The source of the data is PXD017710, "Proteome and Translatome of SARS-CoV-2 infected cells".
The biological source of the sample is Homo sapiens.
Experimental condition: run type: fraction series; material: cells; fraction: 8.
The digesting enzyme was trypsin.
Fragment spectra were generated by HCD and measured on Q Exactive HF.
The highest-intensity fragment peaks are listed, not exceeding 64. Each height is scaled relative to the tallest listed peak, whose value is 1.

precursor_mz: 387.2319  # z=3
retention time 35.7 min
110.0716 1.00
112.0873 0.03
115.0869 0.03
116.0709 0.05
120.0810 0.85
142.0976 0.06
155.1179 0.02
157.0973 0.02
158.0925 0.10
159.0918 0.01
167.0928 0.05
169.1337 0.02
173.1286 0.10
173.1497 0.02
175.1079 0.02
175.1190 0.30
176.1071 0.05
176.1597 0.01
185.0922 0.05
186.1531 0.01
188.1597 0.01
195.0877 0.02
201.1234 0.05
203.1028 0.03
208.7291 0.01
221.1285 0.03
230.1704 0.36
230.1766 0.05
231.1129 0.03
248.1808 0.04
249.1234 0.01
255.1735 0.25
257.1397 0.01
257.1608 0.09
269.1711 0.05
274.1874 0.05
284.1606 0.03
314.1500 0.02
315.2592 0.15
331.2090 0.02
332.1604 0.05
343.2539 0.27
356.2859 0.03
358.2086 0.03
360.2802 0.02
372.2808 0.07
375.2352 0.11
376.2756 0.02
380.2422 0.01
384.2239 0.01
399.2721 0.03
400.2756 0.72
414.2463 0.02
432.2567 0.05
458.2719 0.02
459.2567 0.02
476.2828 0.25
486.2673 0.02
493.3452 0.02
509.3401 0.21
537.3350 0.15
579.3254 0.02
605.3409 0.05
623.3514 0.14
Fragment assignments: y1 (175.1190), y2 (274.1874), y3 (375.2352), y4 (476.2828), y5 (623.3514), b1 (343.2539), b2 (400.2756), b3 (537.3350), b3²⁺ (269.1711), y1-NH3 (158.0925), y2-NH3 (257.1608), y3-NH3 (358.2086), y4-H2O (458.2719), y4-NH3 (459.2567), y5-H2O (605.3409), b5-H2O²⁺ (384.2239), a1 (315.2592), a2 (372.2808), a3 (509.3401), int(GH-CO) (167.0928), int(TV-CO) (173.1286), int(TT-CO) (175.1079), int(TT-H2O) (185.0922), int(GH) (195.0877), int(TV) (201.1234), int(TT) (203.1028), int(FT-CO) (221.1285), int(FT-H2O) (231.1129), int(FT) (249.1234), imm H (110.0716), imm R-NH3 (112.0873), imm F (120.0810), whole tag (230.1704)
Peptide: (tmt)-LGHFTTVR
Assignment confidence: almost certain, 99%
Modifications: a TMT 6/10/11-plex tag on the N-terminus
Elemental formula: C50[13C]4H87N14[15N]O13
Calculated monoisotopic mass: 1158.6712 Da
Precursor mass error: +2.3 ppm
Intensity explained: 84%
Cleavages seen: 7 of 7
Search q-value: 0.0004
Precursor neutral mass: 1158.674 Da
Order not fixed by the main ion series: none